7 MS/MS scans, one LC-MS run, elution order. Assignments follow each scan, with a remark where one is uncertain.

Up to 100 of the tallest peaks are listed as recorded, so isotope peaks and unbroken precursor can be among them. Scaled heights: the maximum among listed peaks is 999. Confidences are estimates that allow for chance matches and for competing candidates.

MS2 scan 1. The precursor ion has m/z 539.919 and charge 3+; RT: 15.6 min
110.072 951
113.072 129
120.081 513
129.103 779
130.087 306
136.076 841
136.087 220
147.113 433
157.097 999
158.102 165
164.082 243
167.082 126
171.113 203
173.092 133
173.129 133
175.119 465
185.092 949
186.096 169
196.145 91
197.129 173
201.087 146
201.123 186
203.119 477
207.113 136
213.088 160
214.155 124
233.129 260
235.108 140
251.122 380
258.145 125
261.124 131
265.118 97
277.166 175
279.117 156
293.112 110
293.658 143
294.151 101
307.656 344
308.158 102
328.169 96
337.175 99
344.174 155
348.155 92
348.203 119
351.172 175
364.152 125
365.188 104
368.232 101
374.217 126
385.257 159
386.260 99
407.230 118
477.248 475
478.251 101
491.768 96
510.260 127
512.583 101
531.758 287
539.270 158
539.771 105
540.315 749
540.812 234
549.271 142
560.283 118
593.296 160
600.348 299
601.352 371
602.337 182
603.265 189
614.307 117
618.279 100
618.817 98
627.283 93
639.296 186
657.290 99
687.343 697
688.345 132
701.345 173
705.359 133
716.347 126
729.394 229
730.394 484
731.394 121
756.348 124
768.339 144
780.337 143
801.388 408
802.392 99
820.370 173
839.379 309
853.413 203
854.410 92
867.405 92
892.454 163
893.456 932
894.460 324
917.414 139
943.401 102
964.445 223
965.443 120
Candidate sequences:
#1 (+26.02)-HLAEHSPYYEAM(+15.99)K (strong, 85%)
#2 another sequence or form (very weak, 15%)
Fragment matches: 110.072 = imm(H), 129.103 = y1-H2O, 130.087 = y1-NH3, 136.076 = imm(Y), 136.087 = a1, 147.113 = y1, 164.082 = b1, 277.166 = b2, 294.151 = y2, 307.656 = b5^2, 308.158 = b5^2 isotope, 348.155 = y3-NH3, 348.203 = b3, 351.172 = b6^2, 364.152 = int. YEA, 365.188 = y3, 477.248 = b4, 478.251 = b4 isotope, 593.296 = y5-CH4SO, 614.307 = b5, 618.279 = b10-H2O^2, 627.283 = b10^2, 657.290 = y5, 701.345 = b6, 853.413 = y7-CH4SO, 854.410 = y7-CH4SO isotope, 917.414 = y7

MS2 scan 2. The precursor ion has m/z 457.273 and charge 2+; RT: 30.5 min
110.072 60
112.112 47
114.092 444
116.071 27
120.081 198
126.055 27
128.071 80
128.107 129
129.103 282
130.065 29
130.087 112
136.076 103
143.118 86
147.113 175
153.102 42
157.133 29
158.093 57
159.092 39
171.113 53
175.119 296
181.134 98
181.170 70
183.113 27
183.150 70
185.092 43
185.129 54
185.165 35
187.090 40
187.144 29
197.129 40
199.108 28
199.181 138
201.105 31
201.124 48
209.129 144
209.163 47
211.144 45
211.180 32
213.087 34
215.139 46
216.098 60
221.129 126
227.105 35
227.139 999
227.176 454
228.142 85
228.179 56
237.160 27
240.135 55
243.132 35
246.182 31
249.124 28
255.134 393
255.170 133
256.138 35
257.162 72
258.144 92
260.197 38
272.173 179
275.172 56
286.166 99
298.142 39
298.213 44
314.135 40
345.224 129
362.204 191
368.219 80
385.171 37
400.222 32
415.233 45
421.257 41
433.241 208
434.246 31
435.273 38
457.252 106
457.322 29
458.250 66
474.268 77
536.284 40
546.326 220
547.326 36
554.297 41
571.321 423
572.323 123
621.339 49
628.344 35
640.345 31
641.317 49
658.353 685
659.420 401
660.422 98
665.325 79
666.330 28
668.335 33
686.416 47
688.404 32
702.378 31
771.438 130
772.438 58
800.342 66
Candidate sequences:
#1 (+26.02)-EVLLASQK (strong, 90%)
Fragment matches: 128.071 = a1, 129.103 = y1-H2O, 130.087 = y1-NH3, 147.113 = y1, 227.139 = a2, 228.142 = a2 isotope, 255.134 = b2, 256.138 = b2 isotope, 257.162 = y2-H2O, 258.144 = y2-NH3, 275.172 = y2, 298.213 = int. LLA, 362.204 = y3, 368.219 = b3, 400.222 = int. LASQ, 415.233 = y4-H2O, 433.241 = y4, 434.246 = y4 isotope, 546.326 = y5, 547.326 = y5 isotope

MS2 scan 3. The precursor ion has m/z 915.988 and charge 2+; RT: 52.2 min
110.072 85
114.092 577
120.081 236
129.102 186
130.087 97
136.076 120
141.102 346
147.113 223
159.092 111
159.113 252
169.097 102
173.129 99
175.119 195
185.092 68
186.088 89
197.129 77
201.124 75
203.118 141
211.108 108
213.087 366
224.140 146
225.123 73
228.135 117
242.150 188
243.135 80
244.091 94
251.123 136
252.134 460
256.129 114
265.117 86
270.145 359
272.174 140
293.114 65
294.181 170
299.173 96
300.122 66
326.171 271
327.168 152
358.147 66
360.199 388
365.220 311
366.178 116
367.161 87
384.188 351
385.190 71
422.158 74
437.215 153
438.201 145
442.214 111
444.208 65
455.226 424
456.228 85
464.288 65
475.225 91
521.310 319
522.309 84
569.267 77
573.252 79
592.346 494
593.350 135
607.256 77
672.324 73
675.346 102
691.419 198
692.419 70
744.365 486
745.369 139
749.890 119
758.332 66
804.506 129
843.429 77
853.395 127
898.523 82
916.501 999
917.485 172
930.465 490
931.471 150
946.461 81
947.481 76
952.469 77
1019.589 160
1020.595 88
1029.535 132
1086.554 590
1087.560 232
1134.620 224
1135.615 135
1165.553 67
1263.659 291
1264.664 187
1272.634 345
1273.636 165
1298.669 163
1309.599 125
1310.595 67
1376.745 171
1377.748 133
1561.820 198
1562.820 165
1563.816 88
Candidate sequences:
#1 (+42.01)-VQGGALEDSQLVAGVAFK (weak, 60%)
#2 another sequence or form (weak, 40%)
Fragment matches: 114.092 = a1, 120.081 = imm(F), 129.102 = y1-H2O, 130.087 = y1-NH3, 147.113 = y1, 186.088 = int. QG, 225.123 = int. LE-H2O, 228.135 = int. VAG, 242.150 = a2, 243.135 = int. LE, 252.134 = b2-H2O, 270.145 = b2, 294.181 = y2, 299.173 = a3, 327.168 = b3, 365.220 = y3, 366.178 = b4-H2O, 367.161 = b4-NH3, 384.188 = b4, 385.190 = b4 isotope, 437.215 = b5-H2O, 438.201 = b5-NH3, 444.208 = int. DSQL, 455.226 = b5, 456.228 = b5 isotope, 464.288 = y4, 521.310 = y5, 522.309 = y5 isotope, 592.346 = y6, 593.350 = y6 isotope, 691.419 = y7, 692.419 = y7 isotope, 804.506 = y8, 1019.589 = y10, 1020.595 = y10 isotope, 1134.620 = y11, 1135.615 = y11 isotope, 1263.659 = y12, 1264.664 = y12 isotope, 1376.745 = y13, 1377.748 = y13 isotope, 1561.820 = y16, 1562.820 = y16 isotope, 1563.816 = y16 2nd isotope

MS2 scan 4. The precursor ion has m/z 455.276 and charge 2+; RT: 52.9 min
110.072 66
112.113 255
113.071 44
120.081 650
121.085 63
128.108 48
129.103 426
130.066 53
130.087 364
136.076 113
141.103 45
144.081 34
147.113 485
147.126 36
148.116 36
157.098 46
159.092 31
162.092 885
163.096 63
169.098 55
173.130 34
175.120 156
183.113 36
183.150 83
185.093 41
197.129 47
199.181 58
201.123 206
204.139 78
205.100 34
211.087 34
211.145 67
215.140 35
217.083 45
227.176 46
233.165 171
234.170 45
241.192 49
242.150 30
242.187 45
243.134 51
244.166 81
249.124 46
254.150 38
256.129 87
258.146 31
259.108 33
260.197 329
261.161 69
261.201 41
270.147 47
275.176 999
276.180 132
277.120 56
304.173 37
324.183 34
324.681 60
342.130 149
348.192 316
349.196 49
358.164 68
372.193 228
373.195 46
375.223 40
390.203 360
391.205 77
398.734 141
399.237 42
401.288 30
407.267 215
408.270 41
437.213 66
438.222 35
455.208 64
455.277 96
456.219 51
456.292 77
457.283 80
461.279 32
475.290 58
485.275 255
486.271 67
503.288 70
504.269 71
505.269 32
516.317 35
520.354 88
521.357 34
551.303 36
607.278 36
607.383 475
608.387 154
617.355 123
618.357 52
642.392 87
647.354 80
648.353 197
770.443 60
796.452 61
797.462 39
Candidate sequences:
#1 (+26.02)-LYSLFLK (strong, 90%)
Fragment matches: 112.113 = a1, 120.081 = imm(F), 121.085 = imm(F) isotope, 129.103 = y1-H2O, 130.087 = y1-NH3, 136.076 = imm(Y), 147.113 = y1, 148.116 = y1 isotope, 173.130 = int. SL-CO, 183.113 = int. SL-H2O, 201.123 = int. SL, 233.165 = int. LF-CO, 234.170 = int. LF-CO isotope, 242.187 = y2-H2O, 260.197 = y2, 261.161 = int. LF, 261.201 = y2 isotope, 275.176 = a2, 276.180 = a2 isotope, 348.192 = int. SLF, 349.196 = int. SLF isotope, 372.193 = b3-H2O, 373.195 = b3-H2O isotope, 390.203 = b3, 391.205 = b3 isotope, 407.267 = y3, 408.270 = y3 isotope, 455.277 = p^2, 461.279 = int. SLFL, 475.290 = a4, 485.275 = b4-H2O, 503.288 = b4, 520.354 = y4, 521.357 = y4 isotope, 607.383 = y5, 608.387 = y5 isotope, 770.443 = y6

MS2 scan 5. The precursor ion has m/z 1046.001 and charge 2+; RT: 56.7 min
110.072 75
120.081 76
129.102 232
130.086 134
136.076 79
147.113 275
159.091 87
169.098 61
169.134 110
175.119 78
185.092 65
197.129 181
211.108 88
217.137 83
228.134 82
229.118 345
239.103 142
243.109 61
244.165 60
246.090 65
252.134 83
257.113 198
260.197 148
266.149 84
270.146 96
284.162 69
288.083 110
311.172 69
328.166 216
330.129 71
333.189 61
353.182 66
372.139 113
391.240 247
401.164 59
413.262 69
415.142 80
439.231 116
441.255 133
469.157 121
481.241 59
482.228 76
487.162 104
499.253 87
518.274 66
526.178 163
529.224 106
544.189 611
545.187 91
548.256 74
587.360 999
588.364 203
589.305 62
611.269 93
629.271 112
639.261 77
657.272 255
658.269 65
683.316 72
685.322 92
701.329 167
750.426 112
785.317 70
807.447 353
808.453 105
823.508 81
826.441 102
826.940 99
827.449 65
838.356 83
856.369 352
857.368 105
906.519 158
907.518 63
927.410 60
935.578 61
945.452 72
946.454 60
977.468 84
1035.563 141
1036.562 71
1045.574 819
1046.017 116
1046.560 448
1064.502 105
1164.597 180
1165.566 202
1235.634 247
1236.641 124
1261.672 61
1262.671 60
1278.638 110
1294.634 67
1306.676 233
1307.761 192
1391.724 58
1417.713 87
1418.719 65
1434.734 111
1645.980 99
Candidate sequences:
#1 (+42.01)-DVDDGLQAAEEVGYPVMIK (moderate, 75%)
#2 another sequence or form (very weak, 25%)
Fragment matches: 129.102 = y1-H2O, 130.086 = y1-NH3, 136.076 = imm(Y), 147.113 = y1, 169.134 = int. PV-CO, 197.129 = int. PV, 229.118 = a2, 239.103 = b2-H2O, 257.113 = b2, 260.197 = y2, 288.083 = int. DDG, 330.129 = int. VDD, 372.139 = b3, 391.240 = y3, 401.164 = int. DDGL, 441.255 = int. PVMI, 469.157 = b4-H2O, 487.162 = b4, 518.274 = y9^2, 526.178 = b5-H2O, 544.189 = b5, 545.187 = b5 isotope, 587.360 = y5, 588.364 = y5 isotope, 639.261 = b6-H2O, 657.272 = b6, 658.269 = b6 isotope, 750.426 = y6, 807.447 = y7, 808.453 = y7 isotope, 838.356 = b8-H2O, 856.369 = b8, 857.368 = b8 isotope, 906.519 = y8, 907.518 = y8 isotope, 927.410 = b9, 1035.563 = y9, 1036.562 = y9 isotope, 1164.597 = y10, 1235.634 = y11, 1236.641 = y11 isotope, 1306.676 = y12, 1417.713 = y13-NH3, 1418.719 = y13-NH3 isotope, 1434.734 = y13

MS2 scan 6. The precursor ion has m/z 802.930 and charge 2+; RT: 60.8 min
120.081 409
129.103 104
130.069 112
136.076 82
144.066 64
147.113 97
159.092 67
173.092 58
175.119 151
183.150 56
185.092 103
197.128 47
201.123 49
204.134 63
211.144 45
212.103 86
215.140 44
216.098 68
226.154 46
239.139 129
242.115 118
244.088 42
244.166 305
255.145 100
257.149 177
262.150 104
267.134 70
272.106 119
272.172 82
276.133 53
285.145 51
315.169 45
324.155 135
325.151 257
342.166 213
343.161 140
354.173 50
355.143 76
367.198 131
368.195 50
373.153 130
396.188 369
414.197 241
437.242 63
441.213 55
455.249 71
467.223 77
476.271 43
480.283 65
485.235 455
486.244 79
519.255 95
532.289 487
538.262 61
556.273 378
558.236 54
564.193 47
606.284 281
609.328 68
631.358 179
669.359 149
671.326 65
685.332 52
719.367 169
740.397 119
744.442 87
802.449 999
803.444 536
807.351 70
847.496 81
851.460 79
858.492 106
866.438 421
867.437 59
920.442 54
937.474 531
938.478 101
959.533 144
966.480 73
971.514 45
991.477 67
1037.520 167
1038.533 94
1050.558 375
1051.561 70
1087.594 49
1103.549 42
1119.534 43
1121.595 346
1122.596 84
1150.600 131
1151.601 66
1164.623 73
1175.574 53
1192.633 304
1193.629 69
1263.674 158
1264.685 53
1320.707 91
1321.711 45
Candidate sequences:
#1 (+42.01)-EIGLLADEIEIYGK (weak, 55%)
#2 another sequence or form (weak, 45%)
Fragment matches: 129.103 = y1-H2O, 136.076 = imm(Y), 144.066 = a1, 147.113 = y1, 204.134 = y2, 257.149 = a2, 267.134 = b2-H2O, 285.145 = b2, 324.155 = b3-H2O, 342.166 = b3, 367.198 = y3, 437.242 = b4-H2O, 455.249 = b4, 480.283 = y4, 519.255 = y9^2, 609.328 = y5, 851.460 = y7, 966.480 = y8, 1037.520 = y9, 1038.533 = y9 isotope, 1150.600 = y10, 1151.601 = y10 isotope, 1263.674 = y11, 1264.685 = y11 isotope, 1320.707 = y12, 1321.711 = y12 isotope

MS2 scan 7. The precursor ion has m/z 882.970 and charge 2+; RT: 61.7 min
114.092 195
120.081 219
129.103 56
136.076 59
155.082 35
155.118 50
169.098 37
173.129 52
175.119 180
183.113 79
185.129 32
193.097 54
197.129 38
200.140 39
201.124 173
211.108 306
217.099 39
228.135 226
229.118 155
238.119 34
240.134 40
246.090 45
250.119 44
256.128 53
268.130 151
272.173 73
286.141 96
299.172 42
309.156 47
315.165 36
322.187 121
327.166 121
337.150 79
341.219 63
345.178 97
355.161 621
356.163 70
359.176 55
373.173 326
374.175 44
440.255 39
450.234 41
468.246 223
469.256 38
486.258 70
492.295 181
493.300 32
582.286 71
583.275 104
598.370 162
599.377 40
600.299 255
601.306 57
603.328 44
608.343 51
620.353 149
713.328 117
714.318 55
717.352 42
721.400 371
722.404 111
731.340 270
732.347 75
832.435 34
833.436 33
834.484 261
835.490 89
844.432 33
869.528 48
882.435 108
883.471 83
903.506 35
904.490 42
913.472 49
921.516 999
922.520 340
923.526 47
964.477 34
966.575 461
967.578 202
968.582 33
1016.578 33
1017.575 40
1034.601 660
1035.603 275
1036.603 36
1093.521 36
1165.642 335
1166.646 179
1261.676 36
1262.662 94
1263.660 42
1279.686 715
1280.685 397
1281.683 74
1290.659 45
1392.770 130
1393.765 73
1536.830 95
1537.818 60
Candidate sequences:
#1 (+42.01)-VSGSINMLSLTQGLFR (moderate, 80%)
#2 another sequence or form (very weak, 20%)
Fragment matches: 114.092 = a1, 120.081 = imm(F), 175.119 = y1, 200.140 = int. IN-CO, 201.124 = a2, 211.108 = b2-H2O, 228.135 = int. IN, 229.118 = b2, 246.090 = int. NM, 268.130 = b3-H2O, 286.141 = b3, 299.172 = int. QGL, 315.165 = int. SIN, 322.187 = y2, 345.178 = a4, 355.161 = b4-H2O, 356.163 = b4-H2O isotope, 359.176 = int. INM, 373.173 = b4, 374.175 = b4 isotope, 468.246 = b5-H2O, 486.258 = b5, 492.295 = y4, 493.300 = y4 isotope, 582.286 = b6-H2O, 583.275 = b6-NH3, 600.299 = b6, 601.306 = b6 isotope, 603.328 = y5-NH3, 620.353 = y5, 713.328 = b7-H2O, 714.318 = b7-NH3, 721.400 = y6, 722.404 = y6 isotope, 731.340 = b7, 732.347 = b7 isotope, 834.484 = y7, 835.490 = y7 isotope, 844.432 = b8, 903.506 = y8-H2O, 904.490 = y8-NH3, 921.516 = y8, 922.520 = y8 isotope, 923.526 = y8 2nd isotope, 1017.575 = y9-NH3, 1034.601 = y9, 1035.603 = y9 isotope, 1036.603 = y9 2nd isotope, 1165.642 = y10, 1166.646 = y10 isotope, 1261.676 = y11-H2O, 1262.662 = y11-NH3, 1263.660 = y11-NH3 isotope, 1279.686 = y11, 1280.685 = y11 isotope, 1281.683 = y11 2nd isotope, 1392.770 = y12, 1393.765 = y12 isotope, 1536.830 = y14

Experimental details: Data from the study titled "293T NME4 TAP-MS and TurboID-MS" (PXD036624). Sample source (organism): Homo sapiens. Experimental condition: strain: HEK293T; material: cells; treatment: bait: NME4. Proteolytic enzyme: trypsin. Spectra were acquired by HCD fragmentation; the instrument was Q Exactive HF.